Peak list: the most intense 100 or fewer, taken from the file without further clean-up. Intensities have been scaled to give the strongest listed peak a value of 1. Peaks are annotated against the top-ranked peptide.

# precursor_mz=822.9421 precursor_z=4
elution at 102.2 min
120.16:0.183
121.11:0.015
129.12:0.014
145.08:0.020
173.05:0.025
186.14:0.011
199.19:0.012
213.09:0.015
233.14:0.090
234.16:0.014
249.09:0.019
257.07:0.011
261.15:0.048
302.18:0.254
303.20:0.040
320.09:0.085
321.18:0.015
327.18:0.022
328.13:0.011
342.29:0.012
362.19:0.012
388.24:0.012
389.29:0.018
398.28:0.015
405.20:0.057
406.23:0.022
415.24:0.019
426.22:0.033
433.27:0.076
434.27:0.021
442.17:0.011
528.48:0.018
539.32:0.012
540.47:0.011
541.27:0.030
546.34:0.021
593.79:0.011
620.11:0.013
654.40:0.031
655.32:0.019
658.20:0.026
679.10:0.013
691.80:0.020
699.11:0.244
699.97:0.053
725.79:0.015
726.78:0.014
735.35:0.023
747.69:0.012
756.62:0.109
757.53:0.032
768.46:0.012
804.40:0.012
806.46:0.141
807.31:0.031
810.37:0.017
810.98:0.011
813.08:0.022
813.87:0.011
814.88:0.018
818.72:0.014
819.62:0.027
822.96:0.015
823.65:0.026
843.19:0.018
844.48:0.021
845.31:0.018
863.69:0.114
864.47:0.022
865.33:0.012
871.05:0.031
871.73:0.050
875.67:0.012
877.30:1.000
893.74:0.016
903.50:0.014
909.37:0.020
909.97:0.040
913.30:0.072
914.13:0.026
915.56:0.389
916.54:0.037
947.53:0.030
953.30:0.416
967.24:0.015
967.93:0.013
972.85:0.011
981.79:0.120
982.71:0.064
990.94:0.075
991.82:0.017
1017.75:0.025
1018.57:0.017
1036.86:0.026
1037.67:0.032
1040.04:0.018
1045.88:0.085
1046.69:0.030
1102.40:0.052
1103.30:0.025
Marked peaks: 120.16 (Imm-F); 173.05 (b2+); 302.18 (b3-H2O+); 320.09 (b3+); 433.27 (b4+); 434.27 (b4+ isotope); 546.34 (b5+); 699.11 (y13++); 756.62 (y14++); 806.46 (y22+++); 813.08 (y15++); 863.69 (y16++); 877.30 (y24+++); 915.56 (y25+++); 953.30 (y26+++); 981.79 (y18++); 1045.88 (y19++); 1102.40 (y20++)
Hits:
  ATFIIDPDNVIQHVTIN[Deamidated]GLNVGRNPAETLR [75%]
  ATFIIDPDNVIQHVTINGLNVGRN[Deamidated]PAETLR [5%]
  ATFIIDPDNVIQHVTINGLN[Deamidated]VGRNPAETLR [5%]
Too few site-determining ions to place the modification firmly.
Protein match: Alkyl hydroperoxide reductase C (N4G62_00540, A0ABU5LKP4)
Residues: 125-154
Measured neutral mass: 3287.739 Da

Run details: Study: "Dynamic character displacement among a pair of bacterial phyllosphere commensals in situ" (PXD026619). Organisms in this study: Rhizobium sp. Leaf68 and Sphingomonas sp. Leaf257. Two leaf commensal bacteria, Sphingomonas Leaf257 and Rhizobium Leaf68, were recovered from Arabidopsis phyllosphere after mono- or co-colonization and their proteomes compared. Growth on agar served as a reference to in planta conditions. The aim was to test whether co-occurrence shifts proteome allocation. Protease for the digest: trypsin. Precursors were fragmented using HCD; instrument: Orbitrap Fusion. Low-resolution MS/MS; allow 0.5 m/z on fragment masses.